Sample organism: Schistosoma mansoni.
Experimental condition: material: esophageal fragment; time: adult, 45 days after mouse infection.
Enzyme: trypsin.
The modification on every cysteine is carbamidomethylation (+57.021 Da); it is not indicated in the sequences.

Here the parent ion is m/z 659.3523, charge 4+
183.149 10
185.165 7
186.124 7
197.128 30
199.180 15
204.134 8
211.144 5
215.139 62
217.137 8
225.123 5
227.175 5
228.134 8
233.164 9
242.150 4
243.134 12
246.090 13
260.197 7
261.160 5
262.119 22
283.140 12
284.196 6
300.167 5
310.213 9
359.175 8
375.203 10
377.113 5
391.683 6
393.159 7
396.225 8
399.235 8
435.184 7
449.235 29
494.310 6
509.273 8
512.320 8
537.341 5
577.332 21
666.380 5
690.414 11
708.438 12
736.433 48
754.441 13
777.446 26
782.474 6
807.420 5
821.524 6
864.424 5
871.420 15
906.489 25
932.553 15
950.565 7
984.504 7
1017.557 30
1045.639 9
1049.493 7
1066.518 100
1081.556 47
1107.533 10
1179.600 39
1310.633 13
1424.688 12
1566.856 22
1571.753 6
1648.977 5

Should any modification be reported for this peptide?
The answer is no.

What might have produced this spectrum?
EILNGKVPVLFNMICESLKGSTGK, probability 90%

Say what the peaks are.
1066.518 [y10], 215.139 [a2], 736.433 [b7-H2O], 1179.600 [y11], 197.128 [int(VP)], 449.235 [y5], 777.446 [y8], 906.489 [y9], 262.119 [int(FN)], 577.332 [y6], 199.180 [int(IL-CO)], 932.553 [b9-H2O], 246.090 [int(NM)], 754.441 [b7], 1310.633 [y12], 243.134 [b2], 1424.688 [y13], 690.414 [y7], 375.203 [int(LFN)], 310.213 [int(PVL)], 233.164 [int(LF-CO)], 1045.639 [b10-H2O], 509.273 [b5-H2O], 228.134 [int(LN)], 399.235 [int(NGKV)], 359.175 [int(NMI)], 204.134 [y2], 1049.493 [y10-NH3], 393.159 [int(FNM)], 950.565 [b9], 186.124 [y2-H2O], 1571.753 [y14], 261.160 [int(LF)], 225.123 [y5++], 227.175 [int(IL)], 377.113 [int(CES)], 300.167 [int(NGK)]

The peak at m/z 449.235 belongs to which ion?
m/z 449.235: y5, the last 5 residues (GSTGK), charge 1+.

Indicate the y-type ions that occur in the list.
y2, y5, y6, y7, y8, y9, y10, y11, y12, y13 and y14.

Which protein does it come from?
Glutathione transferase (A0A5K4F481), residues 126 to 149; the same sequence is also encoded elsewhere (other genes: 1).